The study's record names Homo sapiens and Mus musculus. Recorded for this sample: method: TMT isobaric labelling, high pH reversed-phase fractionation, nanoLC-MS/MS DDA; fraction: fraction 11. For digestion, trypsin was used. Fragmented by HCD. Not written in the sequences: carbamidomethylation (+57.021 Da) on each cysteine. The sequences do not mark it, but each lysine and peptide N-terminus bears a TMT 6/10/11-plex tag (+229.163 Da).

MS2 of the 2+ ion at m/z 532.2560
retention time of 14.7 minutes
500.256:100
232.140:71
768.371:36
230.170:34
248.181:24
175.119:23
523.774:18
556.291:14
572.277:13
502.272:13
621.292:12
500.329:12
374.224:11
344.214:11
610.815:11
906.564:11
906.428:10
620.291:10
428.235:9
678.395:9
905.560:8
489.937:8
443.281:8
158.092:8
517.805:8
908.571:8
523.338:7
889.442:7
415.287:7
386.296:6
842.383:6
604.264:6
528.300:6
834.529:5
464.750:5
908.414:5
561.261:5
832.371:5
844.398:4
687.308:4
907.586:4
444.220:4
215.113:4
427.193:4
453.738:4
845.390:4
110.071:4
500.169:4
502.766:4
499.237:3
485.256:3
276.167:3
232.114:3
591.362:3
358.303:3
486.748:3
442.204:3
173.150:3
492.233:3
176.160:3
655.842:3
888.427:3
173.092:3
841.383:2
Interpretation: M[Oxidation]DGAPDGR
Reliability: 0.99
Modifications: oxidation on M1
Elemental formula: C39[13C]4H71N12[15N]O16S
Theoretical neutral mass: 1062.4967 Da
Precursor mass error: +0.7 ppm
Backbone bonds with an ion: 5 of 7
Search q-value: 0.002
Observed mass: 1062.497 Da
Ion assignments:
mz,ion
175.119,y1
232.140,y2
444.220,y4
572.277,y6
687.308,y7
492.233,b2
620.291,b4
832.371,b6
158.092,y1-NH3
215.113,y2-NH3
427.193,y4-NH3
428.235,b2-CH4SO
485.256,b3-CH4SO
556.291,b4-CH4SO
768.371,b6-CH4SO
500.256,precursor-CH4SO^2+
230.170,tag ion